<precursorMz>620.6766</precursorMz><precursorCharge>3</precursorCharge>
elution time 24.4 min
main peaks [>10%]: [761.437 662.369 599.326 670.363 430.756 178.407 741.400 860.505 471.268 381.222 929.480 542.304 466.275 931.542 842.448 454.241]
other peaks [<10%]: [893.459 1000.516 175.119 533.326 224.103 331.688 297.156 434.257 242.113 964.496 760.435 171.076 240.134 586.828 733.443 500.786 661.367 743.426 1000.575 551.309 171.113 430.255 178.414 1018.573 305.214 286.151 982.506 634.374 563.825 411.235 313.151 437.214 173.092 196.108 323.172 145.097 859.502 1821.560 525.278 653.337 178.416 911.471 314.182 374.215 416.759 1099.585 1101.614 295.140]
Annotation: 175.12: y1 +R; 374.22: y3 +AQ; 471.27: y4 +P; 542.30: y5 +A; 599.33: y6 +G; 670.36: y7 +A; 741.40: y8 +A; 842.45: y9 +T; 929.48: y10 +S; 1000.52: y11 +A; 1099.59: y12 +V; 434.26: b1 +[TMTpro]-E; 533.33: b2 +V; 662.37: b3 +E; 761.44: b4 +V; 860.51: b5 +V; 931.54: b6 +A; 1018.57: b7 +S; 286.15: y2-NH3; 454.24: y4-NH3; 525.28: y5-NH3; 653.34: y7-NH3; 911.47: y10-H2O; 982.51: y11-H2O; 743.43: b4-H2O; 1101.61: b8-H2O; 634.37: a3; 733.44: a4; 145.10: int. TA-CO; 171.11: int. VA; 173.09: int. TA; 240.13: int. APA; 297.16: int. PAQ; 305.21: whole tag
Candidates, best first:
1. [TMTpro]-EVEVVASTAAGAPAQR	99%
Modified residues: a TMTpro tag on the N-terminus | Precursor mass error: +0.3 ppm | Matched intensity: 72% | Bond coverage: 14 of 15 | Precursor neutral mass: 1859.008 Da | Residues whose order the peaks leave open: A14-Q15

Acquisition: Origin (species): Homo sapiens. Sample conditions: strain: HCT116; material: cell lysate; extract: soluble fraction after 48-58 °C heat gradient; multiplexed treatments: water control, O-acetyl-ADP-ribose, ADP-ribose, nicotinamide, NAD, AMP (1 mM each). Protease for the digest: trypsin. Precursors were fragmented using HCD; instrument: Orbitrap Fusion Lumos.